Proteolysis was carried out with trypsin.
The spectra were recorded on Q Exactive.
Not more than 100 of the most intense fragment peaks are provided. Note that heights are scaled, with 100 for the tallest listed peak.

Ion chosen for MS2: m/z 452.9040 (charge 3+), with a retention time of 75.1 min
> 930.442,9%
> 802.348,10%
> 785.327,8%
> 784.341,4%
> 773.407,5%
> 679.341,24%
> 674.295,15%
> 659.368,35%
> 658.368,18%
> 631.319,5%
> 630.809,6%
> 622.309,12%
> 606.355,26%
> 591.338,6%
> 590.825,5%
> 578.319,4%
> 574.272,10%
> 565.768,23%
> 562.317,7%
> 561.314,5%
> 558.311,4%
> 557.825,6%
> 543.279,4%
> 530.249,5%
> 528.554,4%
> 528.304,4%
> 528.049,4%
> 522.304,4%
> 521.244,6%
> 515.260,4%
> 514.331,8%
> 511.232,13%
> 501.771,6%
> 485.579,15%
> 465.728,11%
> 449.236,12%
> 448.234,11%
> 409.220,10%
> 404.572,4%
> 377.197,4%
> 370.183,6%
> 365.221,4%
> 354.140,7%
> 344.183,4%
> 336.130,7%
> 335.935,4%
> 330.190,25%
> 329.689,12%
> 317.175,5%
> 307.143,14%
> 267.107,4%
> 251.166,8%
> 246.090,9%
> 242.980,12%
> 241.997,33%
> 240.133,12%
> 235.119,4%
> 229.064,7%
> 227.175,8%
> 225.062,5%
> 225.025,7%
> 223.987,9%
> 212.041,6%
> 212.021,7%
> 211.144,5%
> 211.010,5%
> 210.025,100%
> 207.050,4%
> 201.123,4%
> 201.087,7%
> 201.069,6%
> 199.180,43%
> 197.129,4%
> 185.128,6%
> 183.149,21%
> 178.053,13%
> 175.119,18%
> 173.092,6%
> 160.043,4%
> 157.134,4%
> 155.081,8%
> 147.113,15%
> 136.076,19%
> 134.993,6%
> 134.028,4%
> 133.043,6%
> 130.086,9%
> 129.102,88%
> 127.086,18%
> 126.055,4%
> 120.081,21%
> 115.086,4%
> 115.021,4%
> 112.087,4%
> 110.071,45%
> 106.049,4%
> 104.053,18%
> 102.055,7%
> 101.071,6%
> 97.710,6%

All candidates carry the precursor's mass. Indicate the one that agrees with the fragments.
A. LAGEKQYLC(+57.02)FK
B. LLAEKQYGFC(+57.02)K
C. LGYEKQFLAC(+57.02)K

Choice B, LLAEKQYGFC(+57.02)K. Counting the matched b and y ions gives 3 for A, 11 for B and 3 for C.

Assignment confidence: confident, 99%
Explained peaks: y1 +K = 147.113, y2 +C(+57.02) = 307.143, y4 +GF = 511.232, y5 +Y = 674.295, y6 +Q = 802.348, y7 +K = 930.442, y7^2+ = 465.728, y8^2+ +E = 530.249, y9^2+ +A = 565.768, y10^2+ +L = 622.309, b2 +LL = 227.175, y1-H2O = 129.102, y1-NH3 = 130.086, y6-NH3 = 785.327, y8-H2O^2+ = 521.244, a2 = 199.180, immonium Q = 101.071, immonium E = 102.055, immonium F = 120.081, immonium C(cam) = 133.043, immonium Y = 136.076